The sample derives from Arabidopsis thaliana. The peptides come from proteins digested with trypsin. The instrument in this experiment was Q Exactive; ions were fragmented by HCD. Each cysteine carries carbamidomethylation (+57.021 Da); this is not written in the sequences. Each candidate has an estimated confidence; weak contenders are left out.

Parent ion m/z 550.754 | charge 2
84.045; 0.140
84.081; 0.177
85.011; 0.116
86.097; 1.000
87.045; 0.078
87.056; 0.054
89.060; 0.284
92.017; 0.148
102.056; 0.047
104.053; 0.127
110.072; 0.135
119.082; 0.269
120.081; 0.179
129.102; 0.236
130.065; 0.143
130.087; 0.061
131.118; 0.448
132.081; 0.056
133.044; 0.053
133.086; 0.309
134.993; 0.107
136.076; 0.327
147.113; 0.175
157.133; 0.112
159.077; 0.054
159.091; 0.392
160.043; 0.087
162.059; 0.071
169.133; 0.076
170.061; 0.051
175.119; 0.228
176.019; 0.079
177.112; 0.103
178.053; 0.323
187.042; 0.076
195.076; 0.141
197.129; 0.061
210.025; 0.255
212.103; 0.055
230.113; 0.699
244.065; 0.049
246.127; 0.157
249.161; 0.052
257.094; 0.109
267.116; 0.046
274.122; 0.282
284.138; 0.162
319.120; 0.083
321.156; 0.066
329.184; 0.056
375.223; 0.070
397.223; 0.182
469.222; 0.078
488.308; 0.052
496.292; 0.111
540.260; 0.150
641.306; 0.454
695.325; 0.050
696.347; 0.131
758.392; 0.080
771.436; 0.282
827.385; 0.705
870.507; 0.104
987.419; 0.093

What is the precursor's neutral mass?
1099.493 Da, calculated as (m/z − 1.00728) × 2.

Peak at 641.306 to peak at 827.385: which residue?
Gap: 186.079 | Match: tryptophan (W) | Residue mass: 186.079

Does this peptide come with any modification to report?
The answer is no.

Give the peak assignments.
175.119 = y1 +R | 469.222 = y3 +MY | 540.260 = y4 +A | 641.306 = y5 +T | 321.156 = y5²⁺ | 827.385 = y6 +W | 987.419 = y7 +C | 274.122 = b2 +LC | 246.127 = a2 | 86.097 = imm(L/I) | 104.053 = imm(M) | 133.044 = imm(C(cam)) | 136.076 = imm(Y) | 159.091 = imm(W)

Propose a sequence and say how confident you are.
LCWTAMYR - 99%

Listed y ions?
y1, y3, y4, y5, y6 and y7.

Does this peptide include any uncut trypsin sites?
None were missed.

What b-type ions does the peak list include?
b2.

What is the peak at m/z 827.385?
m/z 827.385: y6, the last 6 residues (WTAMYR), charge 1+.